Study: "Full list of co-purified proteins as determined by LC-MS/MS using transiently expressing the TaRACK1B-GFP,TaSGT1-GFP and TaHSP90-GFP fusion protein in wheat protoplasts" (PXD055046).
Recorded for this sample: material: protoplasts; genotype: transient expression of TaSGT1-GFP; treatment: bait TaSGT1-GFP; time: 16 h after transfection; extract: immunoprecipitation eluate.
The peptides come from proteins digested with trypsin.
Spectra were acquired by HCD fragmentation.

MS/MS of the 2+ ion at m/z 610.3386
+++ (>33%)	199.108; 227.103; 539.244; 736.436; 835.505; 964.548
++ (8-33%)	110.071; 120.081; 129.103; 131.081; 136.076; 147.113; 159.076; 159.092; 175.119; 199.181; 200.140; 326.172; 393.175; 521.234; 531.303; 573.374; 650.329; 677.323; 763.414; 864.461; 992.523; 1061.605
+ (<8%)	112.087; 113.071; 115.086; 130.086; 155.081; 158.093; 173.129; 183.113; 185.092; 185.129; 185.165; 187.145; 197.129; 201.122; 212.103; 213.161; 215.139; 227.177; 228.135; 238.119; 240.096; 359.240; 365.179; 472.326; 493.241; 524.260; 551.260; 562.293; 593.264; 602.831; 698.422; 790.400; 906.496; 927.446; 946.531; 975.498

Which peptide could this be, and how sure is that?
GTPEVYTIALR
Match confidence: 0.99
Lower-ranked matches: n/a

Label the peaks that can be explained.
- 175.119: y1
- 359.240: y3
- 472.326: y4
- 573.374: y5
- 736.436: y6
- 835.505: y7
- 964.548: y8
- 1061.605: y9
- 531.303: y9^2+
- 159.076: b2
- 158.093: y1-NH3
- 946.531: y8-H2O
- 238.119: b3-H2O
- 131.081: a2
- 228.135: a3
- 326.172: int. PEV
- 112.087: immonium R-NH3
- 136.076: immonium Y

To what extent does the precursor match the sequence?
Calculation gives m/z 610.3377, hence an error of +1.5 ppm.

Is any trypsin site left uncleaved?
It has none.